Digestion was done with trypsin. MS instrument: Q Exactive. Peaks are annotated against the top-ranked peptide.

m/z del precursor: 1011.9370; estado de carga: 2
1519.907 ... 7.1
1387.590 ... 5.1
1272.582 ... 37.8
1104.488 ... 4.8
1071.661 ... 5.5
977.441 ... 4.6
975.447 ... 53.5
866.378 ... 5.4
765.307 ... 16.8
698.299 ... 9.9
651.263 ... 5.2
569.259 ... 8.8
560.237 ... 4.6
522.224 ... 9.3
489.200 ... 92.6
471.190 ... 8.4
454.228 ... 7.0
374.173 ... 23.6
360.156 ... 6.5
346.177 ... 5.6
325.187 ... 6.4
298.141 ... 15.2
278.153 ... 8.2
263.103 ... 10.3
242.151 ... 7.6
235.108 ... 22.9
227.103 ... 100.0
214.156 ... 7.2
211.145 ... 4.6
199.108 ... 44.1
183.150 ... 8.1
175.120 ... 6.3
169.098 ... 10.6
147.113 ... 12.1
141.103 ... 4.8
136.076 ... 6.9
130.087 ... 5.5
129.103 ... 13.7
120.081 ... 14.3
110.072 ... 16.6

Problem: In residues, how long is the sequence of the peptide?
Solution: 17 residues.

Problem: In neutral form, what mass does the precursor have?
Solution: 2021.859 Da, found by subtracting 1.00728 from the m/z and multiplying the difference by 2.

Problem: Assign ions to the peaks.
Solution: 147.113 (y1 +K) | 278.153 (y2 +M) | 522.224 (y4 +DE) | 651.263 (y5 +E) | 765.307 (y6 +N) | 975.447 (y8 +PI) | 1104.488 (y9 +E) | 1272.582 (y11 +PA) | 263.103 (b2 +DF) | 360.156 (b3 +P) | 489.200 (b4 +E) | 129.103 (y1-H2O) | 130.087 (y1-NH3) | 471.190 (b4-H2O) | 235.108 (a2) | 141.103 (internal PA-CO) | 169.098 (internal PA) | 183.150 (internal PI-CO) | 199.108 (internal PE-CO) | 211.145 (internal PI) | 227.103 (internal PE) | 298.141 (internal PAE) | 325.187 (internal PIN) | 374.173 (internal FPE) | 454.228 (internal EPIN) | 569.259 (internal PINED) | 698.299 (internal PINEDE) | 120.081 (Imm-F)

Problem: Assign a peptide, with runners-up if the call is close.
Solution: DFPEFDPAEPINEDEMK (99%)

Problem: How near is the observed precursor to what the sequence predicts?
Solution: The mass error is +1.5 ppm, as the calculated m/z is 1011.9355.

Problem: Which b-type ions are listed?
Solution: b2, b3 and b4.

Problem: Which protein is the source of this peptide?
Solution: Protein PBDC1 homolog (NCU09442, Q7S1X3), residues 65 to 81.